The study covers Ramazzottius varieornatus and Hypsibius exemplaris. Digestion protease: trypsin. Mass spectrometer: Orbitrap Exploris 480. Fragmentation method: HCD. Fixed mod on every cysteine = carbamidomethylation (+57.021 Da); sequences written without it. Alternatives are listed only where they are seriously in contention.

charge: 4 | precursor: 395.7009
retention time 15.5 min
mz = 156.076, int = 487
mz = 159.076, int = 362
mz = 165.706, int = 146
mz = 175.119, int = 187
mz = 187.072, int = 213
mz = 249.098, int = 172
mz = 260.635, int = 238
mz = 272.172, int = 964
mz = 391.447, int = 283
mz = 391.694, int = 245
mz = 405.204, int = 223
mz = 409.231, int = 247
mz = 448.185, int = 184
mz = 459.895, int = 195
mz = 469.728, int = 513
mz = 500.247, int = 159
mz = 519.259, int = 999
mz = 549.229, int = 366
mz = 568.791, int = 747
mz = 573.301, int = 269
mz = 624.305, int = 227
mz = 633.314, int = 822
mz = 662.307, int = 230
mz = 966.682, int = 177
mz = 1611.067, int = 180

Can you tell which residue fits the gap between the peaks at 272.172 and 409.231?
A gap of 137.059 fits histidine (H), residue mass 137.059.

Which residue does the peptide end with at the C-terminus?
Arginine, R.

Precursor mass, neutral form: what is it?
1578.774 Da, where the mass equals 4 times (m/z − 1.00728).

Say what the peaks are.
y1 +R = 175.12, y2 +P = 272.17, y3 +H = 409.23, y6++ +RDE = 405.20, y7++ +E = 469.73, y8++ +V = 519.26, y9++ +V = 568.79, y10++ +E = 633.31, y4-H2O++ = 260.64, y10-H2O++ = 624.31, precursor-NH3++++ = 391.45, internal GE-CO = 159.08, internal GE = 187.07, internal VERD = 500.25, precursor-NH3++++ iso1 = 391.69

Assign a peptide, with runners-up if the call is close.
KGEEVVERDEHPR, probability 99%

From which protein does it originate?
Uncharacterized protein (RvY_07825-1, A0A1D1V3L2, Ramazzottius varieornatus), residues 220 to 232.

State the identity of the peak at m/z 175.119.
m/z 175.119 = y1; the last residue (R), charge 1+.

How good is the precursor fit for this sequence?
The theoretical value, m/z 395.7010, yields a relative error of -0.3 ppm.